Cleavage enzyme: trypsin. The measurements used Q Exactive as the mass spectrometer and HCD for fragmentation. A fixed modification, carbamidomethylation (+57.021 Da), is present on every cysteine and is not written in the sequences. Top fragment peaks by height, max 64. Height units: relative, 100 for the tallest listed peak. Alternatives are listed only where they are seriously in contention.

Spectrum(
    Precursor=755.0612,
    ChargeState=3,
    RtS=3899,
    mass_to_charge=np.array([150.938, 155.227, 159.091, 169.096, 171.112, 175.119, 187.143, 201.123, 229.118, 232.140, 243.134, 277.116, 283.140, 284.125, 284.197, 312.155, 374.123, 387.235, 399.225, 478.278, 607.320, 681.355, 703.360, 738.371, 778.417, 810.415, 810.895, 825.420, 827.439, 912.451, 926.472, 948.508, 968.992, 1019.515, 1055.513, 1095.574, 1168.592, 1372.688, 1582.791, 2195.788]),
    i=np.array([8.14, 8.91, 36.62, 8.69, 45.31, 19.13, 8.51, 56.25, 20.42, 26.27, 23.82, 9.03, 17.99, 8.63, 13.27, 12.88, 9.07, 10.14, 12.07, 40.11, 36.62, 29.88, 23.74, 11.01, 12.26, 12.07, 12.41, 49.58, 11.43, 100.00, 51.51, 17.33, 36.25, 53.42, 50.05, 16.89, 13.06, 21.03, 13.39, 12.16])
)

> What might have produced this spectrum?
AVLDPANPLGFLETAFEFVGR (confident, 99%)

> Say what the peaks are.
169.096,int PA
171.112,b2
175.119,y1
201.123,int LD-CO
229.118,int LD
232.140,y2
243.134,int LE
277.116,int FE
283.140,int PAN
284.125,int DPA
284.197,b3
399.225,b4
478.278,y4
607.320,y5
681.355,b7
825.420,y7
926.472,y8
948.508,b10
1055.513,y9
1095.574,b11
1168.592,y10
1372.688,y12

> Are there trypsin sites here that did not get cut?
Count: 0.

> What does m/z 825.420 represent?
The ion at m/z 825.420 is y7, corresponding to the last 7 residues (AFEFVGR), charge 1+.